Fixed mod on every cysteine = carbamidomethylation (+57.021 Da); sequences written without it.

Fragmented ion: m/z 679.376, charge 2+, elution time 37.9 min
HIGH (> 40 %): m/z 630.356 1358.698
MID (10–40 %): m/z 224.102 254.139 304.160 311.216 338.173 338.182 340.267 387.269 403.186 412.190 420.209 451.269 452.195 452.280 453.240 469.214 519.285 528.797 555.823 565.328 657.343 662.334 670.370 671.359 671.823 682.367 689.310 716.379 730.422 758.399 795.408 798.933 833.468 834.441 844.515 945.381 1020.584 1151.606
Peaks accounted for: y2+ (304.160) | b3+ (338.182) | b4+ (451.269) | prec-H2O++ (670.370) | y8+ (1020.584)
Assignment: SHIILYVLDER (prob. 0.90)
Elemental formula: C62H100N16O18
Intensity explained: 14%
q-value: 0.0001
Measured neutral mass: 1356.737 Da

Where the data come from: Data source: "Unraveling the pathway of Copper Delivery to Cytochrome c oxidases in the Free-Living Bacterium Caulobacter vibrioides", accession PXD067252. Organism(s): Caulobacter vibrioides NA1000. Conditions of this sample: strain: NA1000; material: whole cells. Cleavage enzyme: trypsin. Instrument: timsTOF Pro.